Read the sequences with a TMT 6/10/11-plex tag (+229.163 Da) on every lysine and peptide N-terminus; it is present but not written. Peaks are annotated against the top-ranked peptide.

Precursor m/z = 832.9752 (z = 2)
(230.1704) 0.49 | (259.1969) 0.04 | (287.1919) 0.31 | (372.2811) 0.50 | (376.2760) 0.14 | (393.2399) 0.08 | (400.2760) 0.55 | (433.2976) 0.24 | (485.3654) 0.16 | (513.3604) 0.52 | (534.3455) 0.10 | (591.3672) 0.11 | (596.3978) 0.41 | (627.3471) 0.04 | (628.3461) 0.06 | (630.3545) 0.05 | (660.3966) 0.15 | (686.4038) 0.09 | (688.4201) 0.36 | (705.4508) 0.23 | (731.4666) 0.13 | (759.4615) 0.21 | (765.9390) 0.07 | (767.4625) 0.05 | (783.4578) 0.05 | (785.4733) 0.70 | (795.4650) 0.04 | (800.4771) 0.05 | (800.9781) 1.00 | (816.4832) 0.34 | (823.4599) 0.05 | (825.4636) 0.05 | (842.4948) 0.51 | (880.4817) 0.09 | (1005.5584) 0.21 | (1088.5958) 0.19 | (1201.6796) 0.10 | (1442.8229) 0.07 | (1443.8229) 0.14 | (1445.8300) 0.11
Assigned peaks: 230.1704 tag ion; 259.1969 a1; 287.1919 b1; 372.2811 a2; 376.2760 y1; 393.2399 y6(2+); 400.2760 b2; 433.2976 y2; 485.3654 a3; 513.3604 b3; 534.3455 y3; 591.3672 y4; 596.3978 b4-CH4SO; 660.3966 b4; 688.4201 y5; 759.4615 b5-CH4SO; 767.4625 y6-H2O; 785.4733 y6; 795.4650 a5; 800.9781 parent-CH4SO(2+); 816.4832 b6-CH4SO; 823.4599 b5; 825.4636 y7-NH3; 842.4948 y7; 880.4817 b6; 1005.5584 y8; 1088.5958 y9-CH4SO; 1201.6796 y10-CH4SO
Assignment: GILM(ox)YGPPGTGK
Confidence: 99%
Not ruled out: none
Chemical formula: C70[13C]8H127N15[15N]2O20S; Monoisotopic mass: 1663.9373 Da; Mass error: -0.9 ppm; Explained intensity: 88%; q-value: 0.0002; Residues whose order the peaks leave open: none

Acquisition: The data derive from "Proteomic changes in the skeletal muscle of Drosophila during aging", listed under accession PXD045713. The sample was prepared from Drosophila melanogaster. Proteolysis: trypsin. MS2 spectra: HCD, acquired on Orbitrap Fusion.